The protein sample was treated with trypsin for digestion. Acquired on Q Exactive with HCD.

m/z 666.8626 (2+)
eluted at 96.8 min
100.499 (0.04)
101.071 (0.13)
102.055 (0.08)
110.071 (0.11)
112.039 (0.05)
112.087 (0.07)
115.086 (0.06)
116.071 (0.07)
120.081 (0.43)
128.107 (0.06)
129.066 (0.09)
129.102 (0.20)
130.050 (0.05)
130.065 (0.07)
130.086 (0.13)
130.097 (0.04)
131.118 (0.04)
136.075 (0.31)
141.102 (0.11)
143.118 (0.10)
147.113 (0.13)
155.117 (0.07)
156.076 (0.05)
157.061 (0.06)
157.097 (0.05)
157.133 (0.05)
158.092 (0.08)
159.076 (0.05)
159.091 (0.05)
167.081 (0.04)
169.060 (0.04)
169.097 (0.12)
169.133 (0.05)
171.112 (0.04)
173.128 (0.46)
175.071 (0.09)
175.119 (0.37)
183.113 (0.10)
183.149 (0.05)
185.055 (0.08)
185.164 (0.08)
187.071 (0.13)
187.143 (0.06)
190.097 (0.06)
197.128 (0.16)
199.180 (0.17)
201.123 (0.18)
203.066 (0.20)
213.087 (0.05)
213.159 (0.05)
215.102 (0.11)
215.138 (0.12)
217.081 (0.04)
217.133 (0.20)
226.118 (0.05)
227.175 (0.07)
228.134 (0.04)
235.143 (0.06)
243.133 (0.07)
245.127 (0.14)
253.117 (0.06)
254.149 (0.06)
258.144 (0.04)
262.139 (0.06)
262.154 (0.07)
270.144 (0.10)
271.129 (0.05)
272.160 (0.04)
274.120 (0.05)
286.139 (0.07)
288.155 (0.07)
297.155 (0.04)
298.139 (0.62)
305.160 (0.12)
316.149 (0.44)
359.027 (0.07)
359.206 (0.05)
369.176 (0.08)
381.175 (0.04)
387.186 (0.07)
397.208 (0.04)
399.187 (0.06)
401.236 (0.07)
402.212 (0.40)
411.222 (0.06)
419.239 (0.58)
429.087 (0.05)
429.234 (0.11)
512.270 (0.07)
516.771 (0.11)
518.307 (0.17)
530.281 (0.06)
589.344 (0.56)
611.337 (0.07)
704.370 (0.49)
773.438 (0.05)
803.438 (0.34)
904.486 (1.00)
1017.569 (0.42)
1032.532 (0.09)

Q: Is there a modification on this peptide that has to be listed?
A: Modified: yes (deamidation on N1).

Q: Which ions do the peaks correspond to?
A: 175.12 is y1, 419.24 is y3, 518.31 is y4, 589.34 is y5, 704.37 is y6, 803.44 is y7, 904.49 is y8, 1017.57 is y9, 203.07 is b2, 316.15 is b3, 429.23 is b4, 530.28 is b5, 158.09 is y1-NH3, 305.16 is y2-NH3, 402.21 is y3-NH3, 185.06 is b2-H2O, 298.14 is b3-H2O, 411.22 is b4-H2O, 512.27 is b5-H2O, 611.34 is b6-H2O, 175.07 is a2, 288.16 is a3, 401.24 is a4, 143.12 is internal AV-CO, 159.08 is internal DA-CO, 169.13 is internal VP-CO, 171.11 is internal AV, 173.13 is internal SI-CO, 183.11 is internal SI-H2O, 187.07 is internal DA, 187.14 is internal IT-CO, 197.13 is internal VP, 199.18 is internal II-CO, 201.12 is internal SI, 215.10 is internal VD, 215.14 is internal IT, 217.13 is internal PF-CO, 227.18 is internal II, 245.13 is internal PF, 286.14 is internal VDA, 387.19 is internal TVDA, 112.09 is immonium R-NH3, 120.08 is immonium F

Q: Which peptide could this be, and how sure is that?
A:
* N(deam)SIITVDAVPFR | near certain, 99%

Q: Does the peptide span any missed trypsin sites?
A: No, none.

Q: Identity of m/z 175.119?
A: The ion at m/z 175.119 is y1, corresponding to the last residue (R), charge 1+.